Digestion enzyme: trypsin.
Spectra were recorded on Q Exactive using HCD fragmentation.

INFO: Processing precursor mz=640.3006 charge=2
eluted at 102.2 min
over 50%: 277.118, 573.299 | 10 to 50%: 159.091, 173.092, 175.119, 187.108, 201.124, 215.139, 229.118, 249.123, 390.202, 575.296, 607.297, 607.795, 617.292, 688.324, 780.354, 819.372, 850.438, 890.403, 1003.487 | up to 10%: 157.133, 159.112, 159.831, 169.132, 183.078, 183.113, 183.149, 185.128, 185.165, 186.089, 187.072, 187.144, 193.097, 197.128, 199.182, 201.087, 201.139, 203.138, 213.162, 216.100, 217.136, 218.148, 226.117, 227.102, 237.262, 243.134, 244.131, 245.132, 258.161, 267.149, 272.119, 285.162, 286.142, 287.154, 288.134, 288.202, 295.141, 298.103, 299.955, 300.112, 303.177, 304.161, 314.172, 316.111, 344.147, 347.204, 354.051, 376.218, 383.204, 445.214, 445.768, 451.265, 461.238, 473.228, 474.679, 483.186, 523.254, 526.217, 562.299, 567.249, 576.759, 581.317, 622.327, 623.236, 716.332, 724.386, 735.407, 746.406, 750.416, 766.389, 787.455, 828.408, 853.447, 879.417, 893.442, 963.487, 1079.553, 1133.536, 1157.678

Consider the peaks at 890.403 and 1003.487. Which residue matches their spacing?
Difference 113.084, in line with leucine or isoleucine (L/I) (residue mass 113.084).

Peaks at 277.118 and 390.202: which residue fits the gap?
Observed difference: 113.084. Matching residue: leucine or isoleucine (L/I). Residue mass: 113.084.

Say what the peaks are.
y1	175.119
y3	347.204
y5	573.299
y5(2+)	287.154
y6	688.324
y7	819.372
y8	890.403
y9	1003.487
b2	277.118
b3	390.202
b4	461.238
a2	249.123
internal-LA-CO	157.133
internal-TA	173.092
internal-LA	185.128
internal-EL-CO	215.139
internal-PE	227.102
internal-EL	243.134
internal-ELA	314.172
internal-ELAM	445.214

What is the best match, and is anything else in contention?
FELAMDPETAR, probability 99%

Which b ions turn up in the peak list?
b2, b3 and b4.

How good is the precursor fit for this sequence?
The deviation from the calculated m/z of 640.3030 is -3.7 ppm.

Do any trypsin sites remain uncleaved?
Count: 0.